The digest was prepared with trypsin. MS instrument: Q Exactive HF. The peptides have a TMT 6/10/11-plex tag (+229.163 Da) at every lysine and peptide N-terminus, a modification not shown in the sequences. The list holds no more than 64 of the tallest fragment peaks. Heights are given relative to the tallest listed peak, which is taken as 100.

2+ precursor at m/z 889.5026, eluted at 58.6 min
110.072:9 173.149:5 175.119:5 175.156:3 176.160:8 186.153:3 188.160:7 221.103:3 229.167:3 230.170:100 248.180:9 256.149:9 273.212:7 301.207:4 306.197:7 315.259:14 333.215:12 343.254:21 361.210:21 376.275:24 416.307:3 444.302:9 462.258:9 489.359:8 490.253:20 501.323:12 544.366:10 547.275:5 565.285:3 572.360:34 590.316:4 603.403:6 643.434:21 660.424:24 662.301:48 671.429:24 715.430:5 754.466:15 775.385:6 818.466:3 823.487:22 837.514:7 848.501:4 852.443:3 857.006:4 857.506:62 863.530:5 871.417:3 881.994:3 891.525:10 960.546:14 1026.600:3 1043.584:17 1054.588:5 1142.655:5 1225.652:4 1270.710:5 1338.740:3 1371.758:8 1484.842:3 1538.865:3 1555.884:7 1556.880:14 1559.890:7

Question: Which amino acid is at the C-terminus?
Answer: K (lysine).

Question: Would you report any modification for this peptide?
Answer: Yes. Modification entry: oxidation on M6.

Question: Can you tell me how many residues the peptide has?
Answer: It has 12 residues.

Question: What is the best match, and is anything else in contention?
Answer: LTGAVM[+15.9949]HYGNLK (confidence 0.99)

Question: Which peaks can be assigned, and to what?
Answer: 110.072 -> H immonium; 230.170 -> tag ion; 315.259 -> a1; 343.254 -> b1; 376.275 -> y1; 416.307 -> a2; 444.302 -> b2; 489.359 -> y2; 501.323 -> b3; 544.366 -> a4; 572.360 -> b4; 603.403 -> y3; 643.434 -> a5; 660.424 -> y4; 671.429 -> b5; 754.466 -> b6-CH4SO; 818.466 -> b6; 823.487 -> y5; 857.506 -> precursor-CH4SO(2+); 891.525 -> b7-CH4SO; 960.546 -> y6; 1043.584 -> y7-CH4SO; 1054.588 -> b8-CH4SO; 1142.655 -> y8-CH4SO; 1225.652 -> b10-CH4SO; 1270.710 -> y10-CH4SO; 1338.740 -> b11-CH4SO; 1371.758 -> y11-CH4SO

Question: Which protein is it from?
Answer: Myosin-2 (MYH2, Q8MJV1), residues 353 to 364 (shared; other genes: 1).

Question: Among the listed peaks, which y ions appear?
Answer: y1, y2, y3, y4, y5 and y6.